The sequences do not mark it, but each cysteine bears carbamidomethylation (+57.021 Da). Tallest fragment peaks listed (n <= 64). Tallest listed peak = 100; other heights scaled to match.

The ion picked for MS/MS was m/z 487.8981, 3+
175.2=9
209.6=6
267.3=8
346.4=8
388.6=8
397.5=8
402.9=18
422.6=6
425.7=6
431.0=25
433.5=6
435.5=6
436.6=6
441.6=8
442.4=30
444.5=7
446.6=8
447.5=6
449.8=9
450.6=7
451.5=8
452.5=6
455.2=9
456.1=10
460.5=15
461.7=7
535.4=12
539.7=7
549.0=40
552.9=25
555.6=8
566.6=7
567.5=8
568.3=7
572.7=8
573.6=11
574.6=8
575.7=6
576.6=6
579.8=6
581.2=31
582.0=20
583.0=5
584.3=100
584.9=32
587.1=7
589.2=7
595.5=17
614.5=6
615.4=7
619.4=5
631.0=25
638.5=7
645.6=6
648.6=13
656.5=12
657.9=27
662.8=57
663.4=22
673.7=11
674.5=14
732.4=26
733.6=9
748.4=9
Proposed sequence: M[Oxidation]FAEYLASDSRR
Assignment confidence: 0.99
Modified residues: oxidation on M1
Molecular formula: C62H96N18O21S
Precursor mass error: +0.4 ppm
Backbone bonds with an ion: 5 of 11
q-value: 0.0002
Protein match: Coatomer subunit epsilon (COPE, Q28104)
Location: 86-97
Interpreted peaks: 175.2 y1 +R | 402.9 y7²⁺ | 549.0 y9²⁺ +EY | 584.3 y10²⁺ +A | 657.9 y11²⁺ +F

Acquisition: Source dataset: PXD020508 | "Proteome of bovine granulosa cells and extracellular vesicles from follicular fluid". The origin of the sample is Bos taurus. Conditions of this sample: material: granulosa cells; setting: small antral follicles 3-6 mm; extract: SDS-PAGE 10 bands, in-gel trypsin digest. Proteolysis was carried out with trypsin. Run on LTQ Orbitrap Velos. Fragments were measured at unit resolution, so match them within 0.5 m/z.